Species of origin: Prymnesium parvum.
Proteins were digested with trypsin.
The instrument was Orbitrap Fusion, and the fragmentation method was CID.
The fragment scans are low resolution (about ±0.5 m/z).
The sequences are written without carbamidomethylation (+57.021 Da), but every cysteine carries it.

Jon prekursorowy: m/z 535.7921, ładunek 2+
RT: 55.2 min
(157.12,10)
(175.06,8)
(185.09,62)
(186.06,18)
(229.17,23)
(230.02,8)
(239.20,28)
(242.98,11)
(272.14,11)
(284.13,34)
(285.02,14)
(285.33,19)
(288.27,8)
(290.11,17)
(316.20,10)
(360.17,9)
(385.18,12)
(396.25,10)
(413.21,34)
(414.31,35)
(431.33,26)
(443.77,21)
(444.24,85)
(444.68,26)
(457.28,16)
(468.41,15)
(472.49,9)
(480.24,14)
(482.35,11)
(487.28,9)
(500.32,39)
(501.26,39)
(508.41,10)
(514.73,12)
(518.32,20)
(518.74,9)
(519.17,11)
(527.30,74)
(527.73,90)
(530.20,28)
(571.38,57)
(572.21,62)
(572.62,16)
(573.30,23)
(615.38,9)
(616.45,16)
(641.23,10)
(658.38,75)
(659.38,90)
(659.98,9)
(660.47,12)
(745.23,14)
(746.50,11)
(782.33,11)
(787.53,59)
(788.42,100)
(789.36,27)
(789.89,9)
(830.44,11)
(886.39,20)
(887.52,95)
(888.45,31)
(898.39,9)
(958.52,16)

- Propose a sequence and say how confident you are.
  LAVESPALDR
Certainty: 0.99

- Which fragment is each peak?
  175.06 [y1], 290.11 [y2], 571.38 [y5], 658.38 [y6], 787.53 [y7], 886.39 [y8], 443.77 [y8^2], 185.09 [b2], 284.13 [b3], 413.21 [b4], 500.32 [b5], 272.14 [y2-H2O], 457.28 [y4-NH3], 482.35 [b5-H2O], 157.12 [a2 or y1-H2O]

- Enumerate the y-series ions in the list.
  y1, y2, y5, y6, y7 and y8.

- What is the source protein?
  Transmembrane protein (AB1Y20_016495, A0AB34ICJ6), residues 519 to 528.

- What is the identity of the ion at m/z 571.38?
  The identity of the m/z 571.38 peak is y5: the last 5 residues (PALDR), charge 1+.